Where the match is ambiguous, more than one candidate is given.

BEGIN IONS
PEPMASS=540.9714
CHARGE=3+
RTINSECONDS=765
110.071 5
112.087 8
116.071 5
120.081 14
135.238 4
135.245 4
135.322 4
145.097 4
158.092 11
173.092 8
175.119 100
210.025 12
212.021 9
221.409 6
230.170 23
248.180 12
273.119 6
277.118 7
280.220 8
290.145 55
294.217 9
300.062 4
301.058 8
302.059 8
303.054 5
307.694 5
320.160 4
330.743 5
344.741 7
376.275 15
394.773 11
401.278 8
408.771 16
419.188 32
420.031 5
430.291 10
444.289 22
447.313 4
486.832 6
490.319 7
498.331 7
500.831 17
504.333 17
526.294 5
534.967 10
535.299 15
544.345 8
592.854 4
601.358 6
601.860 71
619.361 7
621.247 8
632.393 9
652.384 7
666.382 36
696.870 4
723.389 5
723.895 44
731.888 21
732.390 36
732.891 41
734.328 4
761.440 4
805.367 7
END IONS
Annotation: y1 (175.119), y2 (290.145), y3 (419.188), y5 (621.247), y6 (734.328), y7 (805.367), b1 2+ (294.217), b2 2+ (344.741), b3 2+ (408.771), b4 2+ (444.289), b5 2+ (500.831), b6 2+ (544.345), b7 2+ (601.860), b8 2+ (666.382), b9 2+ (723.895), y1-NH3 (158.092), y2-NH3 (273.119), b7-H2O 2+ (592.854), precursor-H2O 3+ (534.967), precursor-NH3 3+ (535.299), imm. R-NH3 (112.087), tag ion (230.170)
Proposed peptide: [TMT6plex]-K[TMT6plex]TQALSDEDR, 99%
Mods: a TMT 6/10/11-plex tag on the N-terminus and a TMT 6/10/11-plex tag on K1
Formula: C62[13C]8H119N17[15N]2O24
Calculated monoisotopic mass: 1619.8884 Da
Error: +2.4 ppm
Matched intensity: 58%
Neutral mass: 1619.892 Da

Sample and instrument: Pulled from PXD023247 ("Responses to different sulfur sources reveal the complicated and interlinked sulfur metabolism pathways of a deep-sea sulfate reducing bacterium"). The sample under study is from Oceanidesulfovibrio marinus. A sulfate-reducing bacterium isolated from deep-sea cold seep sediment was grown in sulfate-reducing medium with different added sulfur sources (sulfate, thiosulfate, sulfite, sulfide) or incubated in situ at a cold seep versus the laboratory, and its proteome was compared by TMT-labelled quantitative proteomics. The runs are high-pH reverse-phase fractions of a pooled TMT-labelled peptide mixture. Experimental condition: run type: fraction series; strain: CS1; material: cells. The protease here was trypsin. Acquired on Q Exactive Plus with HCD.